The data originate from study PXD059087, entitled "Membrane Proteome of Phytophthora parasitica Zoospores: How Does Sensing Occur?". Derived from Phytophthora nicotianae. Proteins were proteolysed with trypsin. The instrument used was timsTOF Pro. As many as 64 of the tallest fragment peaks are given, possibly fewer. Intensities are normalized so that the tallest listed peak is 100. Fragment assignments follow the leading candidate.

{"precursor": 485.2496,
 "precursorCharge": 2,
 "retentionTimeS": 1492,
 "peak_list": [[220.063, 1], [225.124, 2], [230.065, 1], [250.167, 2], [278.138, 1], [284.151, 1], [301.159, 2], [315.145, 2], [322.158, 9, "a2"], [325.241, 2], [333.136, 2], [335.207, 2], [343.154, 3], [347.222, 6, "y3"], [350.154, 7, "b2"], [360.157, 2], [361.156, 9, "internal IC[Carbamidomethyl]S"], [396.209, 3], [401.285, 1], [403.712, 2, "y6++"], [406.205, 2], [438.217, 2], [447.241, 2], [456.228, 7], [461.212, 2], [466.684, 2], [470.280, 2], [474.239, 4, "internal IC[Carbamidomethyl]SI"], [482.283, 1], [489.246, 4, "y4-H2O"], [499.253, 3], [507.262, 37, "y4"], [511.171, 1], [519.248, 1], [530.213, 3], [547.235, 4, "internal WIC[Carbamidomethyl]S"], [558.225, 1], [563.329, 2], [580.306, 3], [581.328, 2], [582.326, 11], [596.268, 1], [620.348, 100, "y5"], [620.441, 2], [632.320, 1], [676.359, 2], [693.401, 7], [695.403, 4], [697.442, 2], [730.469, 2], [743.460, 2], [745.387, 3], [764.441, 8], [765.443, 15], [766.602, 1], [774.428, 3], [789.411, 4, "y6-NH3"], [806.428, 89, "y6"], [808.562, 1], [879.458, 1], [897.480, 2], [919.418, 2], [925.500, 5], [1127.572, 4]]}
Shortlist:
#1 YWIC[Carbamidomethyl]SIK, 98%
Mods: carbamidomethylation on C4
Mass error: +5.8 ppm
Bond coverage: 4 of 6
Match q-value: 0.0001
Neutral mass: 968.485 Da
Stretches of unproven order: S5-K7